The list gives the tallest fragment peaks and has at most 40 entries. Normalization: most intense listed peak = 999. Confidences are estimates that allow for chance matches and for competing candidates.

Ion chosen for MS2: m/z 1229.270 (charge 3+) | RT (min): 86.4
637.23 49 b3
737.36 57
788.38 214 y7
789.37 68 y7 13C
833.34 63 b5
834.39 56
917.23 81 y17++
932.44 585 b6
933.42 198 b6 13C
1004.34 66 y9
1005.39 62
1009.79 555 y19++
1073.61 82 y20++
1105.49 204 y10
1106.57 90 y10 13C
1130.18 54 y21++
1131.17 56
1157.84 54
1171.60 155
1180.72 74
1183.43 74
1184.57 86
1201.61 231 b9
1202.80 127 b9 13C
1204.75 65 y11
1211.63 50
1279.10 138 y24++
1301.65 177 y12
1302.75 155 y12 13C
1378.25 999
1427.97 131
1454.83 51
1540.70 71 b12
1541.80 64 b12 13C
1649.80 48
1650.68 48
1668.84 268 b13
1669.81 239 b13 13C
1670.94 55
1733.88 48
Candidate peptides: {"(tmt)-T(ph)PEPVVPTAPELQPSTSTDQPVTSEPTSQVTR": "strong"}
Molecular formula: C152[13C]4H255N39[15N]O60P | Theoretical neutral mass: 3684.7974 Da | Matched intensity: 65% | Bonds covered: 14 of 31 | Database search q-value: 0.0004 | Protein: Mediator of DNA damage checkpoint protein 1 (MDC1, Q14676) | Protein positions: 1157-1188 | Protein's organism: Homo sapiens | Measured neutral mass: 3684.788 Da

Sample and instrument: Material from Homo sapiens was analysed. Experimental condition: strain: HEK293T; material: cells; extract: phosphopeptide enrichment (Fe-NTA); fraction: 3. For digestion, trypsin was used. MS instrument: Orbitrap Fusion Lumos | fragmentation: CID. The fragment scans are low resolution (about ±0.5 m/z).